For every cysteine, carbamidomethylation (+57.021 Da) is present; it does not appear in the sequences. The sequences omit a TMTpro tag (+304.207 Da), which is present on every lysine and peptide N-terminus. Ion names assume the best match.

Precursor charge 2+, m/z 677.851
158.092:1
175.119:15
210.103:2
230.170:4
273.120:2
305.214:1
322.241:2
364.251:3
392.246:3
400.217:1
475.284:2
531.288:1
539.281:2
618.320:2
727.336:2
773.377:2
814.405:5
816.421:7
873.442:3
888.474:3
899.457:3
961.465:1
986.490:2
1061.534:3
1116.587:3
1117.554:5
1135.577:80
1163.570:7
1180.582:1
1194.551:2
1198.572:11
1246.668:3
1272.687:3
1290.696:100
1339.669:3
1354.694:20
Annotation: 175.119 y1, 531.288 y5, 618.320 y6, 816.421 y8, 392.246 b1, 539.281 b2, 1180.582 b9, 158.092 y1-NH3, 273.120 y2-NH3, 899.457 y9-CH4SO, 475.284 b2-CH4SO, 888.474 b7-CH4SO, 1116.587 b9-CH4SO, 364.251 a1, 1354.694 precursor, 305.214 intact tag
Hits:
- SM(ox)PTSGAIDR	0.90
Modifications: oxidation on M2; Elemental formula: C49[13C]7H96N14[15N]2O20S; Monoisotopic mass: 1353.6883 Da; Share of listed intensity explained: 23%; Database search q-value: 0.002; Source protein: Phosphoglucomutase-1 (PGM1, A0A9F2PLB6); Position in protein: 334-343; Species: Python bivittatus; Observed mass: 1353.687 Da; Order not fixed by the main ion series: P3-T4, G6-D9

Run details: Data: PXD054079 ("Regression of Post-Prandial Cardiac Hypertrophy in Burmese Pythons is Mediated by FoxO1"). organism=Python bivittatus. The sample: material: heart ventricle tissue; mixed: pooled feeding timepoints (TMT multiplex). The digest was prepared with trypsin. The instrument was Q Exactive HF-X. Fragment m/z values are singly charged equivalents where a charge could be assigned, and as recorded otherwise.